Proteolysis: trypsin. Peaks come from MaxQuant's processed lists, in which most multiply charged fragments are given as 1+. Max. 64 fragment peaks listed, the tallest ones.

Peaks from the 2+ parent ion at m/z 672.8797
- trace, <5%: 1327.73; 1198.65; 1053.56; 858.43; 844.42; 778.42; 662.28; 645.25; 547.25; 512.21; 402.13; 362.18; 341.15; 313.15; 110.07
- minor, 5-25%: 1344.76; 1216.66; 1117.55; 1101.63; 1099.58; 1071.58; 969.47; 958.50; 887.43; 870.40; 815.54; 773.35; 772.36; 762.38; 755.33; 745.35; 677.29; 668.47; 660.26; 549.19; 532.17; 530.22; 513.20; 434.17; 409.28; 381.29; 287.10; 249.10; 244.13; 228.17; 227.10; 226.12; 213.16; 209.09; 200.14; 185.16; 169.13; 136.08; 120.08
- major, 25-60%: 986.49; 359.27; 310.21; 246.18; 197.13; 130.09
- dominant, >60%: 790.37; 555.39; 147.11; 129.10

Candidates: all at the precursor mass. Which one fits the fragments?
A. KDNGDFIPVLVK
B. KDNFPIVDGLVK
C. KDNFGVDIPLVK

The answer is A. Count the b and y ions that match: 16 for A, 9 for B and 9 for C.

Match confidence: 99%
Annotation:
120.08	imm(F)
129.10	y1-H2O
130.09	y1-NH3
147.11	y1
169.13	internal PV-CO
185.16	internal VL-CO
197.13	internal PV
213.16	internal VL
226.12	b2-H2O
227.10	b2-NH3
228.17	y2-H2O
244.13	b2
246.18	y2
287.10	internal DNG
310.21	internal IPV
341.15	b3-NH3
359.27	y3
402.13	internal DNGD
409.28	internal PVLV
434.17	internal NGDF
512.21	b5-H2O
513.20	b5-NH3
530.22	b5
555.39	y5
660.26	b6-NH3
668.47	y6
677.29	b6
762.38	a7
772.36	b7-H2O
773.35	b7-NH3
790.37	b7
815.54	y7
870.40	b8-NH3
887.43	b8
958.50	a9
969.47	b9-NH3
986.49	b9
1071.58	a10
1099.58	b10
1101.63	y10
1198.65	b11
1216.66	y11
1344.76	precursor